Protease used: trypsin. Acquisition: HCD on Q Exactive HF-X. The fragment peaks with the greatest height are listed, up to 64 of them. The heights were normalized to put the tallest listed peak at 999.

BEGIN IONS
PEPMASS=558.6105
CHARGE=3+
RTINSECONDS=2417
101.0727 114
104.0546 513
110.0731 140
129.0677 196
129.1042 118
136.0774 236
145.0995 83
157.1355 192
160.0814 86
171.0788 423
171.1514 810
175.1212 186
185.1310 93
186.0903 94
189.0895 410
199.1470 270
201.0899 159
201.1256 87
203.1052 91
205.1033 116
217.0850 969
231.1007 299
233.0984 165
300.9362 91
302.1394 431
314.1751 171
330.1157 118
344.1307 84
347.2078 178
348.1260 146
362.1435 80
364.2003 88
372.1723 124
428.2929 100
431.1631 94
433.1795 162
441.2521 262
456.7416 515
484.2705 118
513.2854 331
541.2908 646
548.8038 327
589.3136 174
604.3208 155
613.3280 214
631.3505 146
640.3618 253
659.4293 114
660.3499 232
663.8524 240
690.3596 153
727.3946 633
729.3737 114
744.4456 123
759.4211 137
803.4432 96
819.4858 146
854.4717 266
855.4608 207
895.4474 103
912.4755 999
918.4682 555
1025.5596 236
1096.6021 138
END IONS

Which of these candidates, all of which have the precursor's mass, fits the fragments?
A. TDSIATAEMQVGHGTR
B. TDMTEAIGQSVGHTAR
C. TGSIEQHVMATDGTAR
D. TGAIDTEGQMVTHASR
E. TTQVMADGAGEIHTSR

B, which is TDMTEAIGQSVGHTAR. Tally of matched b and y ions: 3 for A, 18 for B, 2 for C, 1 for D and 2 for E.

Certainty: near certain, 99%
Ions assigned: {"175.1212": "y1 +R", "347.2078": "y3 +TA", "484.2705": "y4 +H", "541.2908": "y5 +G", "640.3618": "y6 +V", "727.3946": "y7 +S", "364.2003": "y7(2+)", "855.4608": "y8 +Q", "912.4755": "y9 +G", "456.7416": "y9(2+)", "1025.5596": "y10 +I", "513.2854": "y10(2+)", "1096.6021": "y11 +A", "548.8038": "y11(2+)", "613.3280": "y12(2+) +E", "663.8524": "y13(2+) +T", "729.3737": "y14(2+) +M", "217.0850": "b2 +TD", "348.1260": "b3 +M", "895.4474": "y9-17", "604.3208": "y12-18(2+)", "330.1157": "b3-18", "431.1631": "b4-18", "189.0895": "a2", "157.1355": "AI-28 internal", "185.1310": "AI internal", "186.0903": "GQ internal", "201.0899": "EA internal", "203.1052": "TE-28 internal", "205.1033": "MT-28 internal", "231.1007": "TE internal", "233.0984": "MT internal", "302.1394": "TEA internal", "314.1751": "EAI internal", "344.1307": "MTE-18 internal", "362.1435": "MTE internal", "433.1795": "MTEA internal", "101.0727": "imm Q", "104.0546": "imm M", "110.0731": "imm H"}